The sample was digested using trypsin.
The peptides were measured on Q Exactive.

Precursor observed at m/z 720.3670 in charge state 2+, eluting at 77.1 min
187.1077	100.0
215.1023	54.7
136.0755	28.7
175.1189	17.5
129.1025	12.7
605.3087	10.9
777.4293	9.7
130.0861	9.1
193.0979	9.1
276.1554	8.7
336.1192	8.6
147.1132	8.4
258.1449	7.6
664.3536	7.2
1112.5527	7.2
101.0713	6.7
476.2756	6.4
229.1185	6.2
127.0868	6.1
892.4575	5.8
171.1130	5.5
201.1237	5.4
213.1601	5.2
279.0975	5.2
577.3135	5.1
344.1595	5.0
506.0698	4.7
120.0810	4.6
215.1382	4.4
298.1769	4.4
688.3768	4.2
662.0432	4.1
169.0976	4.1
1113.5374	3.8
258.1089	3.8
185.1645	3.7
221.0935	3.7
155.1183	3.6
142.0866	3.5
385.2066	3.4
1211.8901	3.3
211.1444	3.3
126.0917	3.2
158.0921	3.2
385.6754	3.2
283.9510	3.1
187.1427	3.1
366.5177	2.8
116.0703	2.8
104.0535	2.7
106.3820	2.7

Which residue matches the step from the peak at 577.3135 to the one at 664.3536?
Measured gap 87.0401 versus residue mass 87.0320: a match to serine (S).

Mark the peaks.
y1 147.1132
y2 276.1554
y4 476.2756
y5 577.3135
y6 664.3536
y7 777.4293
y8 892.4575
y10 1112.5527
b2 215.1023
b4 385.2066
y1-H2O 129.1025
y1-NH3 130.0861
y2-H2O 258.1449
a2 187.1077
int IG 171.1130
int VI-CO 185.1645
int GY-CO 193.0979
int LS 201.1237
int VI 213.1601
int GY 221.0935
int DL 229.1185
int YD 279.0975
int GYD 336.1192
imm. Y 136.0755

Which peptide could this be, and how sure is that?
1. DVIGYDLSTSIEK	99%

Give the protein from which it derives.
Bacterial regulatory s, gntR family protein (BG04_1775, A0A0B6AY76), residues 242 to 254.

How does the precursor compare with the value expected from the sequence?
We calculate m/z 720.3668, so the error is +0.2 ppm.